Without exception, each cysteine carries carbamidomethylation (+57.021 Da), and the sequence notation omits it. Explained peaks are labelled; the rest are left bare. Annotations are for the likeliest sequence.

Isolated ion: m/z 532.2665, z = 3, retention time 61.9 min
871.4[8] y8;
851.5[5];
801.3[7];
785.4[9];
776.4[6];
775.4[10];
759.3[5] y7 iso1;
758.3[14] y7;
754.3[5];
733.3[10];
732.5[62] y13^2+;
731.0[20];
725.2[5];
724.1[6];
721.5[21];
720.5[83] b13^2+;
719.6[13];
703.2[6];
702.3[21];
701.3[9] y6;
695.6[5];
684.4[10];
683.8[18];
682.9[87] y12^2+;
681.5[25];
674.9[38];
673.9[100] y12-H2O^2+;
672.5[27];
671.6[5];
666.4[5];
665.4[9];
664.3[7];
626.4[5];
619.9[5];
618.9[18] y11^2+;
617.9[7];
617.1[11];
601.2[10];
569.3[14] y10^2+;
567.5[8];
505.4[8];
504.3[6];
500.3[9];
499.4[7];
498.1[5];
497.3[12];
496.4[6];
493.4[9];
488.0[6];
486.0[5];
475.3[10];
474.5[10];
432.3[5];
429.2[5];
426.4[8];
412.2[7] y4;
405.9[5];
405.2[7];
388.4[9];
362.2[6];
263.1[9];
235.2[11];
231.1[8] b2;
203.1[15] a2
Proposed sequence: MVQVHELGCEGISK(+8) - 99%
Modified residues: a heavy SILAC label on K14
Elemental formula: C60[13C]6H111N17[15N]2O22S2
Calculated monoisotopic mass: 1593.7734 Da
Precursor error: +2.6 ppm
Intensity explained: 46%
Bonds covered: 9 of 13
From protein: Protein transport protein Sec23A (SEC23A, Q15436)
Residues the ladder does not order: H5-E6, C9-E10, G11-S13

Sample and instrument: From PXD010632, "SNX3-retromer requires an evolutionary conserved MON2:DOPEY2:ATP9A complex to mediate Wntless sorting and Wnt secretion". The sample derives from Homo sapiens. The sample: strain: RPE-1; material: cell lysate; extract: GFP nanotrap immunoprecipitation; silac channels: GFP (light), GFP-SNX3 (medium), GFP-SNX12 (heavy). Protease for the digest: trypsin. The fragmentation method was CID, and the measurements were made on LTQ Orbitrap Velos. Fragment tolerance: 0.5 m/z.